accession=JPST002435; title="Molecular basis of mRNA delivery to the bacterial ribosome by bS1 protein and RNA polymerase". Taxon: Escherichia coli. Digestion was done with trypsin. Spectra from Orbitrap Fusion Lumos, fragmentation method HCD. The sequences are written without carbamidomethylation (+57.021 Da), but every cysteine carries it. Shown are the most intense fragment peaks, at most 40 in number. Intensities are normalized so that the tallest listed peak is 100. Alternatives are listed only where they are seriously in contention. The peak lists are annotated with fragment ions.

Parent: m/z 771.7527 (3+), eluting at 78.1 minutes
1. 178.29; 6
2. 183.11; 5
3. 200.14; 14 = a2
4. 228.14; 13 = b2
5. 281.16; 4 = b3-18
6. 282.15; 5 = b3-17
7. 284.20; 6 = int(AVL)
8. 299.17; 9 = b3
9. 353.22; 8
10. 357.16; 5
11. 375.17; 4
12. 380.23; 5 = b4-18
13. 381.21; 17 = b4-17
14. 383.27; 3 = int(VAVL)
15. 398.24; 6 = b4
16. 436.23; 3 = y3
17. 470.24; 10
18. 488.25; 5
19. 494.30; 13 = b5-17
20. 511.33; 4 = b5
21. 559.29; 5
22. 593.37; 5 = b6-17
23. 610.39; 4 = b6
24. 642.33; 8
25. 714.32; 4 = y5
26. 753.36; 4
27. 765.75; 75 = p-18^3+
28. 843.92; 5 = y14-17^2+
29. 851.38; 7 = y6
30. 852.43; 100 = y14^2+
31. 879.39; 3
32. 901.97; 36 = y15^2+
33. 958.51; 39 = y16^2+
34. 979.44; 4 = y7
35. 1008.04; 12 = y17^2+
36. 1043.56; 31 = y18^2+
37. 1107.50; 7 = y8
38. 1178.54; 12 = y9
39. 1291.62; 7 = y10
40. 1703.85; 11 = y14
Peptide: QVAVLVPTTLLAQQHYDNFR (prob. 0.99)
Modified residues: none | Elemental formula: C105H165N29O30 | Mass error: +3.7 ppm | Backbone bonds with an ion: 12 of 19 | Protein: Transcription-repair-coupling factor (mfd, P30958) | Location: 651-670 | Taxon: Escherichia coli | Precursor neutral mass: 2312.236 Da